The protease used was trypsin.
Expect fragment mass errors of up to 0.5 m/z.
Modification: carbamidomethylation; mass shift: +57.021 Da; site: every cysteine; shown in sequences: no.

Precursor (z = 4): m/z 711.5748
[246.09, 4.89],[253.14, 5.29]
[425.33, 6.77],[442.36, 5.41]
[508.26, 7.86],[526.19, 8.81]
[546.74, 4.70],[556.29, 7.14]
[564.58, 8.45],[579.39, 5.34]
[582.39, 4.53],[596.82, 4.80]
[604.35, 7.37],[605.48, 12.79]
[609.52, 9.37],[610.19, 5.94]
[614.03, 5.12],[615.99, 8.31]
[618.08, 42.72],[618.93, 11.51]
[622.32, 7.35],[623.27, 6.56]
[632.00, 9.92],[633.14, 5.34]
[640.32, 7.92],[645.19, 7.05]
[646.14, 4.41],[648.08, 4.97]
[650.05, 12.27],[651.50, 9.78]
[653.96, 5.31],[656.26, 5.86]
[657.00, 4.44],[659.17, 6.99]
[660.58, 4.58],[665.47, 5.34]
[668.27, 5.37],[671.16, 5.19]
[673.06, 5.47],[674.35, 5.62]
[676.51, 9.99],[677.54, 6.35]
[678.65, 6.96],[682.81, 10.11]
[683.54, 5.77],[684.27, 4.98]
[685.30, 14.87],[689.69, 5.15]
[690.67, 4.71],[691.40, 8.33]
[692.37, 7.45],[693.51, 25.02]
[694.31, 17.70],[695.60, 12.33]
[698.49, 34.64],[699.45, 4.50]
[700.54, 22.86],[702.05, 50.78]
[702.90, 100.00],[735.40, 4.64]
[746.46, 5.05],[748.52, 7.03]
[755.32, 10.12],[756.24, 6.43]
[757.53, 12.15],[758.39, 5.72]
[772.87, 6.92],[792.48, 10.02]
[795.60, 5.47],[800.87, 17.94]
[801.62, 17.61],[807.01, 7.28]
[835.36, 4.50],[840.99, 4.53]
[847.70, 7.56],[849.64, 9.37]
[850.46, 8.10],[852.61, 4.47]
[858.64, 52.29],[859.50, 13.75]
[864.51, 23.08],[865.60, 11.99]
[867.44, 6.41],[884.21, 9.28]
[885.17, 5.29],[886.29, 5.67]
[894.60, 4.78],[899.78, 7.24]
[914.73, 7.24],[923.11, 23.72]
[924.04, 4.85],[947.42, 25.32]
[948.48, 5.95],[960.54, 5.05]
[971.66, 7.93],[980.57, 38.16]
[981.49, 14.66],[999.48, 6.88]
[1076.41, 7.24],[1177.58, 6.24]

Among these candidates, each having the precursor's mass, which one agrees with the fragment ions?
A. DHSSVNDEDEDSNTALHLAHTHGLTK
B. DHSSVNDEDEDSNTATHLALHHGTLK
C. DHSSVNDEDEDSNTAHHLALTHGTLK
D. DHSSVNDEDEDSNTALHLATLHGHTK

The peptide is DHSSVNDEDEDSNTALHLATLHGHTK (D).

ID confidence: 0.99
Fragment matches: 253.14 b2 | 442.36 y4 | 508.26 b5-18 | 526.19 b5 | 564.58 b10^2 | 579.39 y5 | 615.99 y17^3 | 640.32 b6 | 650.05 y12^2 | 674.35 y6-18 | 700.54 y13^2 | 755.32 b7 | 756.24 b7 iso1 | 757.53 y14^2 | 849.64 y16-18^2 | 858.64 y16^2 | 864.51 y8 | 884.21 b8 | 885.17 b8 iso1 | 923.11 y17^2 | 980.57 y18^2 | 999.48 b9